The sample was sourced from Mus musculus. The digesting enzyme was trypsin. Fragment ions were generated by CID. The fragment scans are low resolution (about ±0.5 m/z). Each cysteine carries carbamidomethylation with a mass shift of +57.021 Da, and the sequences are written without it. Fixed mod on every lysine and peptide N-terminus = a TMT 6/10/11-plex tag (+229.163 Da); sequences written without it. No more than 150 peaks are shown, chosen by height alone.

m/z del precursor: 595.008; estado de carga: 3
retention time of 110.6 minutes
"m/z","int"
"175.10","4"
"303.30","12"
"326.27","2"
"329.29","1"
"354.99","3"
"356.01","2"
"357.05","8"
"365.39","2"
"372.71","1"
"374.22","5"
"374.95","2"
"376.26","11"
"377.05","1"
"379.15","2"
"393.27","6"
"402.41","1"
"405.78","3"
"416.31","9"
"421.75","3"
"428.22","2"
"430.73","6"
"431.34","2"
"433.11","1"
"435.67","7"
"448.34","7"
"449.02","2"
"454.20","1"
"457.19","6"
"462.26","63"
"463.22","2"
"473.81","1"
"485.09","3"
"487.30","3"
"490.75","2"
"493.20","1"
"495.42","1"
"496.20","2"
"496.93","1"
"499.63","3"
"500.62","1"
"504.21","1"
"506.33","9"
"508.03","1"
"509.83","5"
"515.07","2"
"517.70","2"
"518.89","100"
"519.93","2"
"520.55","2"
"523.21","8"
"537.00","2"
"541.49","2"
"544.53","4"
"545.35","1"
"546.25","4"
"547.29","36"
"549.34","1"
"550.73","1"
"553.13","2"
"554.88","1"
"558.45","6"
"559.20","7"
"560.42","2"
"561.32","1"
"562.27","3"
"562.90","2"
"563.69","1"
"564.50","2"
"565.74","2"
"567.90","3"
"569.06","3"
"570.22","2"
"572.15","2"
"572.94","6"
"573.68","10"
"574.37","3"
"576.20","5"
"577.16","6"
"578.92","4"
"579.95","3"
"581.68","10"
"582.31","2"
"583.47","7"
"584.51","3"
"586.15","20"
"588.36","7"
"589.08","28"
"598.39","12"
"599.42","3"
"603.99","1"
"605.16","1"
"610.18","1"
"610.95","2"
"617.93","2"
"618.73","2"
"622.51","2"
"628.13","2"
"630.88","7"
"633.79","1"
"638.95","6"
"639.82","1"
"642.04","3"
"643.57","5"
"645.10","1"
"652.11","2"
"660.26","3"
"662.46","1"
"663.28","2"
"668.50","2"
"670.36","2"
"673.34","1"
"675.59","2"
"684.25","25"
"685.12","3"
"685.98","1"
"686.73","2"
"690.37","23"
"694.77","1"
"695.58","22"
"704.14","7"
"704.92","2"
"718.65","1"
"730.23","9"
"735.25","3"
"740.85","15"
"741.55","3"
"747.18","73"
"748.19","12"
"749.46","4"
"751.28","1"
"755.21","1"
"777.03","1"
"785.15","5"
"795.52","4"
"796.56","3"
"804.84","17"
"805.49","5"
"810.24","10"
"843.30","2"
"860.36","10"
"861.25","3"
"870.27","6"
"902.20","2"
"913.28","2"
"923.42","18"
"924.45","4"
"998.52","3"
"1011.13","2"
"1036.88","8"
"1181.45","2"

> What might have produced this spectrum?
1) VVGLPDLLGNCLQR, probability 0.99

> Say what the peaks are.
175.10: y1+; 303.30: y2+; 416.31: y3+; 576.20: y4+; 690.37: y5+; 747.18: y6+; 860.36: y7+; 430.73: y7++; 487.30: y8++; 428.22: b2+; 598.39: b4+; 695.58: b5+; 923.42: b7+; 462.26: b7++; 518.89: b8++; 547.29: b9++; 684.25: b11++; 740.85: b12++; 804.84: b13++; 730.23: y6-NH3+; 589.08: precursor-H2O+++; 599.42: b4+ isotope; 748.19: y6+ isotope; 861.25: y7+ isotope; 924.45: b7+ isotope